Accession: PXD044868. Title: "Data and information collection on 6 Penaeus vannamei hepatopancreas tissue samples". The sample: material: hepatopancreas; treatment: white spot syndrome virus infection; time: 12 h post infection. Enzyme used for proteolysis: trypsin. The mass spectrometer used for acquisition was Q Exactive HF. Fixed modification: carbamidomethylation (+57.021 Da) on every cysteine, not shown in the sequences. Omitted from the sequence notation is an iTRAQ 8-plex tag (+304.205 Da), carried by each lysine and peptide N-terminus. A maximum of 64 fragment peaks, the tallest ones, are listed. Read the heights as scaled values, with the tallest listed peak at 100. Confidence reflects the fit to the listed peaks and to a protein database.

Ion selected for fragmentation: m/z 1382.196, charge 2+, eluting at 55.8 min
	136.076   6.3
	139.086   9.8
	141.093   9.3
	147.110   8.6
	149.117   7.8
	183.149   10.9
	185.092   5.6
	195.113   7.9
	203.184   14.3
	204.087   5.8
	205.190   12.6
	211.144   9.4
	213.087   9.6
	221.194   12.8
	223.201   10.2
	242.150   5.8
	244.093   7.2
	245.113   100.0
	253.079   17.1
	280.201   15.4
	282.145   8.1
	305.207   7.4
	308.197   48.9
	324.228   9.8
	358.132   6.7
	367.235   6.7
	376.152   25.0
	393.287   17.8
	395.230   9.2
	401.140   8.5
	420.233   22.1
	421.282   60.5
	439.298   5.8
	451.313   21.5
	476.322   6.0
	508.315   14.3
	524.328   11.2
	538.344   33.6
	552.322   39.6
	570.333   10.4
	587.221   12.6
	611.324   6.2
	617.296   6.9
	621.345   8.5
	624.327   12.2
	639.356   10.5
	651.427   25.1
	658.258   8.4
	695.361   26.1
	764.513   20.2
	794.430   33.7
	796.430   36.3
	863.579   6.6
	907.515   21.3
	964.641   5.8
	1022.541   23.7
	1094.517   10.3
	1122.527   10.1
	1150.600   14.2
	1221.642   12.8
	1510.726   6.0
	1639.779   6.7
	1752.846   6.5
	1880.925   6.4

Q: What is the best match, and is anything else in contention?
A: {"DGFAVLDQASSDELQSPPILMPE": "confident, 99%"}

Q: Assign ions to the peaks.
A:
y2: 245.113
SPP internal: 282.145
PPI internal: 308.197
PIL internal: 324.228
y3: 376.152
SPPI internal: 395.230
b1: 420.233
PPIL internal: 421.282
PPILM internal: 552.322
b3: 624.327
b4: 695.361
b5: 794.430
y7: 796.430
b6: 907.515
b7: 1022.541
b8: 1150.600
b9: 1221.642
b12: 1510.726
b13: 1639.779
b14: 1752.846
b15: 1880.925

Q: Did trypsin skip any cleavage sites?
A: Zero.

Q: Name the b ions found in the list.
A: b1, b3, b4, b5, b6, b7, b8, b9, b12, b13, b14 and b15.

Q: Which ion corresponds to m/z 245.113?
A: The signal at m/z 245.113 corresponds to y2, namely the last 2 residues (PE), charge 1+.

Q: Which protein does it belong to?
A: Putative acidic repeat-containing protein-like (C7M84_002002, A0A3R7MKN9), residues 62 to 84.